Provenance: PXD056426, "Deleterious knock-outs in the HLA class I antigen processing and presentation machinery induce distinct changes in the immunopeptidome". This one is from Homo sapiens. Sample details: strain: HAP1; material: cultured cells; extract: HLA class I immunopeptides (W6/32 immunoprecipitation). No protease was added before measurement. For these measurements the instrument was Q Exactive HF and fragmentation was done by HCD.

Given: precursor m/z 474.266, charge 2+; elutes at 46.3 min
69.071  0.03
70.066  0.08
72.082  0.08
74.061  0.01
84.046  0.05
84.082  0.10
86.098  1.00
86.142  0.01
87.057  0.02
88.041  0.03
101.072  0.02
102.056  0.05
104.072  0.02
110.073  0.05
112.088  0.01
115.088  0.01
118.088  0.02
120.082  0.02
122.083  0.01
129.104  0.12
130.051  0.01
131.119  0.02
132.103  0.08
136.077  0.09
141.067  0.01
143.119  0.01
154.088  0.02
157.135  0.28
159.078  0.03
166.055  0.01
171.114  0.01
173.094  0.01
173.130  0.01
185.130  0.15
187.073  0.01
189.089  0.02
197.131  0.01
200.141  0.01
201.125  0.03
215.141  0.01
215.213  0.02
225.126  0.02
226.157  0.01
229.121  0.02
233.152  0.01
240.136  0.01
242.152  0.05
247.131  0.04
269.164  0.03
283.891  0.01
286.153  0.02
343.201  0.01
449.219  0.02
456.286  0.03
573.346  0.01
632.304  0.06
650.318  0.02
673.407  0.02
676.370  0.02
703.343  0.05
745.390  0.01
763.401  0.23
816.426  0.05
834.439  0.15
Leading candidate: IASSRSVDL
Confidence: almost certain, 99%
Other possibilities: n/a
Chemical formula: C39H70N12O15 | Matched intensity: 62% | Cleavages seen: 5 of 8 | From protein: Golgi membrane protein 1 (GOLM1, Q8NBJ4) | Protein's organism: Homo sapiens | Residues the ladder does not order: S4-V7
Peak identities:
72.082	imm V
86.098	imm L/I
88.041	imm D
112.088	imm R-NH3
132.103	y1
141.067	int AS-H2O
157.135	a2
159.078	int AS
185.130	b2
229.121	y2-H2O
247.131	y2
676.370	y6
745.390	y7-H2O
763.401	y7
816.426	b8
834.439	y8